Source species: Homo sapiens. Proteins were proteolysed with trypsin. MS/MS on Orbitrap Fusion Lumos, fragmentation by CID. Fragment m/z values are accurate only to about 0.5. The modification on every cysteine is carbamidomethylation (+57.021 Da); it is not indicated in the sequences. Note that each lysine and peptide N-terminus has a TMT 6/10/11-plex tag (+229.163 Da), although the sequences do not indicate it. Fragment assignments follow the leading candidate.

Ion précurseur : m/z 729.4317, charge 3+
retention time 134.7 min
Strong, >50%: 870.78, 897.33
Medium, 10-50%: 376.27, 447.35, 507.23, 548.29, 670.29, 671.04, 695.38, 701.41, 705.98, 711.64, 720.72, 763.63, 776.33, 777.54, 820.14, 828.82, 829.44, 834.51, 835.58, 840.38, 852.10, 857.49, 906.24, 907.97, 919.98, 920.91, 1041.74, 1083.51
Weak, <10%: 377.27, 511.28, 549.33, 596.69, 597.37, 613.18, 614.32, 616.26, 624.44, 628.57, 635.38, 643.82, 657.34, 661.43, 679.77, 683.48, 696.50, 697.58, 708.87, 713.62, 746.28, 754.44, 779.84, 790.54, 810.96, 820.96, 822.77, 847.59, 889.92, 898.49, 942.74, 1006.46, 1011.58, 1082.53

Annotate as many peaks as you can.
y1 376.27, y1 13C 377.27, y2 447.35, y3 548.29, b4 613.18, b11^2+ 670.29, b12^2+ 705.98, b13-H2O^2+ 754.44, b13^2+ 763.63, y5 776.33, b14-H2O^2+ 810.96, b14^2+ 820.14, y6-H2O 829.44, b6 840.38, y6 847.59, b15^2+ 870.78, b7 897.33, b7 13C 898.49, b16^2+ 906.24

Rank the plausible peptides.
GNVLLNGLSLEADITAK (confidence 99%)

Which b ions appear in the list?
b4, b6, b7, b11, b12, b13, b14, b15 and b16.

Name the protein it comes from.
Protein-lysine N-methyltransferase EEF2KMT (EEF2KMT, Q96G04), residues 199 to 215.

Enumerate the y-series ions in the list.
y1, y2, y3, y5 and y6.

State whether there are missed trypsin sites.
It has none.